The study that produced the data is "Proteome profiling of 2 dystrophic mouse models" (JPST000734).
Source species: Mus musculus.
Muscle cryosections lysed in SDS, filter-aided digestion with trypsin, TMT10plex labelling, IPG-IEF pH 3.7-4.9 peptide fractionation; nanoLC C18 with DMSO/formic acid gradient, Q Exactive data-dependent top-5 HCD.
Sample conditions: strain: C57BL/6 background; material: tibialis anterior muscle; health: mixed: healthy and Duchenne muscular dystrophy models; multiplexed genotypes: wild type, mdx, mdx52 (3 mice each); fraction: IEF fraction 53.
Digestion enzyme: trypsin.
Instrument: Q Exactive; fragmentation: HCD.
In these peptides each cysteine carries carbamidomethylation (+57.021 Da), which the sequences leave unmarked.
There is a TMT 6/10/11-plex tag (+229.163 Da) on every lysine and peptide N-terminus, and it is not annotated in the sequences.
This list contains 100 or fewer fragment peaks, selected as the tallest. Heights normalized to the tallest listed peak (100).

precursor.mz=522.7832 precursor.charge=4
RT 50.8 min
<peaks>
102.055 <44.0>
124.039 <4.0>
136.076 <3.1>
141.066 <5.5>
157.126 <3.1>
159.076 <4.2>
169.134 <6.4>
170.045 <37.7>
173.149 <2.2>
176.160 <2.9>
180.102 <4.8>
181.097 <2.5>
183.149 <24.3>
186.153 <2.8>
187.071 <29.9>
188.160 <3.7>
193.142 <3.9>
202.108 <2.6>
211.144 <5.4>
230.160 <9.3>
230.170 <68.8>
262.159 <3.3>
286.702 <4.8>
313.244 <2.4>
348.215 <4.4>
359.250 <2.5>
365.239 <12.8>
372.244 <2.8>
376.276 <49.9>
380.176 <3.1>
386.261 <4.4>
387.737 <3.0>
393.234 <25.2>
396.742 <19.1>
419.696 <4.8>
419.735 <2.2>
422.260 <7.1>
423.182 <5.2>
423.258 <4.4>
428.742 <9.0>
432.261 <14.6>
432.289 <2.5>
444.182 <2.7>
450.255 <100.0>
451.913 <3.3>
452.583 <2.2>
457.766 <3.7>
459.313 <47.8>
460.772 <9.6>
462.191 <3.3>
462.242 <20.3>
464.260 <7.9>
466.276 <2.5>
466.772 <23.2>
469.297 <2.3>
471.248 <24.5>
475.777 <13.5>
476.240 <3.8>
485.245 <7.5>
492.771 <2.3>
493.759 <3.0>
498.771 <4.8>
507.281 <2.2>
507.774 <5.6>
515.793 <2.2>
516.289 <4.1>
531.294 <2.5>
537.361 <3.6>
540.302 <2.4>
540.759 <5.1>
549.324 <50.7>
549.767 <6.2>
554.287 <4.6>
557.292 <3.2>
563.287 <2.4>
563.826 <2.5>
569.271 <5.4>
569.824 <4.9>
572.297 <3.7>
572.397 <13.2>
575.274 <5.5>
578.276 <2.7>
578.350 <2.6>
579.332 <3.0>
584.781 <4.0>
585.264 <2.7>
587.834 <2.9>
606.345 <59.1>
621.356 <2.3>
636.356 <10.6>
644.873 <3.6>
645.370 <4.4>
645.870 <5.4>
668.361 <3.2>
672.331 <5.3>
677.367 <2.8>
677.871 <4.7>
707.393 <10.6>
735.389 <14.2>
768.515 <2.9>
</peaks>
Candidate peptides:
* YGVGEPLESESLIAK with a potassium ion in place of a proton (+37.956 Da); the site is not settled, probability 0.90
Source protein: Titin (Ttn, A2ASS6); Location: 24506-24520; Taxon: Mus musculus
Peak assignments:
102.055	Imm-E
136.076	Imm-Y
230.170	whole tag
359.250	y1-NH3
365.239	a1
372.244	y5-NH3++
376.276	y1
393.234	b1
422.260	a2
450.255	b2
464.260	y6++
498.771	y7-H2O++
507.774	y7++
549.324	b3
563.287	y8-H2O++
572.297	y8++
578.350	a4
606.345	b4
668.361	y10-H2O++
677.367	y10++
677.871	y10++ isotope
707.393	a5
735.389	b5